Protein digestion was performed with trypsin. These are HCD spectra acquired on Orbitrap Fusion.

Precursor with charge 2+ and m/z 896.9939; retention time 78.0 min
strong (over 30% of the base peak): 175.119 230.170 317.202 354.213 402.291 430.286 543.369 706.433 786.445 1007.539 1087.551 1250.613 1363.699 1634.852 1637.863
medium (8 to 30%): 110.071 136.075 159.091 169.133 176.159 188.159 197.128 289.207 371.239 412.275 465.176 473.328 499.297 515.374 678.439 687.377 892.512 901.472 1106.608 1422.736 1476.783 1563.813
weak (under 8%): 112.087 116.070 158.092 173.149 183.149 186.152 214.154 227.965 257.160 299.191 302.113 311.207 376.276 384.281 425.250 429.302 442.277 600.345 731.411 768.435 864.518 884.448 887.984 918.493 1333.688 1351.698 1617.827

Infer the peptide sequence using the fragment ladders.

The neutral mass is 1791.973 Da for the 2+ precursor at m/z 896.9939.

y ions read from the C-terminal end; the starting point is water plus a proton (19.018):
y1 175.119: +156.101 = R
y3 371.239: +196.120 = a mass that would fit P + V
y4 442.277: +71.038 = A
y5 499.297: +57.020 = G
y6 600.345: +101.048 = T
y7 687.377: +87.032 = S
y8 786.445: +99.068 = V
y9 901.472: +115.027 = D
y10 1087.551: +186.079 = W
y11 1250.613: +163.062 = Y
y12 1363.699: +113.086 = L/I
y13 1476.783: +113.084 = L/I
Subtracting the last y ion from MH+: 316.20 = S with the terminal +229.16

From the N-terminus, the b series, with one proton (1.007) as its origin:
b1 317.202: +316.195 = S with the terminal +229.16
b2 430.286: +113.084 = L/I
b3 543.369: +113.083 = L/I
b4 706.433: +163.064 = Y
b5 892.512: +186.079 = W
b6 1007.539: +115.027 = D
b7 1106.608: +99.069 = V
b(n) 1351.698: +245.090 = a mass that would fit M + N
b(n) 1422.736: +71.038 = A
Subtract the last b ion from the whole peptide (MH+, less water): 352.23 = a gap (residues unknown)

Combined: [TMT6plex]-SLLYWDVSTGA<196.120>R. These steps give only the mass of each gap. Read L as L or I.

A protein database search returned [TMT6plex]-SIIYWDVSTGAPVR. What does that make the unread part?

- PV: calculated 196.121, observed 196.120
Its calculated mass is 1791.972 Da, and the precursor gives 1791.973.

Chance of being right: 99%
Annotated peaks: y8 786.45, tag ion 230.17, b2 430.29, b1 317.20, b3 543.37, b6 1007.54, y11 1250.61, y3-NH3 354.21, b4 706.43, y12 1363.70, a2 402.29, y1 175.12, y10 1087.55, y9 901.47, y13 1476.78, a1 289.21, internal-PV-CO 169.13, internal-PV 197.13, y7 687.38, a3 515.37, y3 371.24, Y immonium 136.08, internal-YWD 465.18, b7 1106.61, W immonium 159.09, b5 892.51, a4 678.44, b2-H2O 412.28, b11 1422.74, y5 499.30, p-H2O++ 887.98, y6 600.35, y2-NH3 257.16, b10 1351.70, R-NH3 immonium 112.09, internal-WD 302.11, y8-H2O 768.44, y4 442.28, a5 864.52, b10-H2O 1333.69, y9-NH3 884.45, y4-NH3 425.25, y1-NH3 158.09